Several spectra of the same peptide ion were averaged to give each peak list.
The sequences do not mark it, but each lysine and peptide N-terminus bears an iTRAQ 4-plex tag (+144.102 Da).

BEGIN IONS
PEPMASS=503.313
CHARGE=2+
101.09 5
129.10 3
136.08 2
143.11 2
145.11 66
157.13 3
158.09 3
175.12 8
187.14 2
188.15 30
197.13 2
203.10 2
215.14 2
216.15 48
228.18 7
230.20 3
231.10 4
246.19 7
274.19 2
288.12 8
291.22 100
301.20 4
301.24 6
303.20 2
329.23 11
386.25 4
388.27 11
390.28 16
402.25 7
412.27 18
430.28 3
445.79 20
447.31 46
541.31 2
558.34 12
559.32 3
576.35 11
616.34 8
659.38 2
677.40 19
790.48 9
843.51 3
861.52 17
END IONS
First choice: ALTEGVK, 0.99
Modifications: only the fixed ones | Elemental formula: C39[13C]6H80N10[15N]2O13 | Calculated monoisotopic mass: 1004.6110 Da | Matched intensity: 80% | Cleavages seen: 6 of 6 | Stretches of unproven order: none
Marked peaks:
whole tag: 145.11
internal LT-CO: 187.14
a1: 188.15
internal LT-H2O: 197.13
internal TE-CO: 203.10
internal LT: 215.14
b1: 216.15
internal TE: 231.10
y1-NH3: 274.19
internal TEG: 288.12
y1: 291.22
a2: 301.24
b2: 329.23
y2: 390.28
b3-H2O: 412.27
b3: 430.28
y3: 447.31
b4-H2O: 541.31
y4-H2O: 558.34
b4: 559.32
y4: 576.35
b5: 616.34
y5-H2O: 659.38
y5: 677.40
y6: 790.48

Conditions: The sample analysed here came from Arabidopsis thaliana. Fragmentation used: HCD.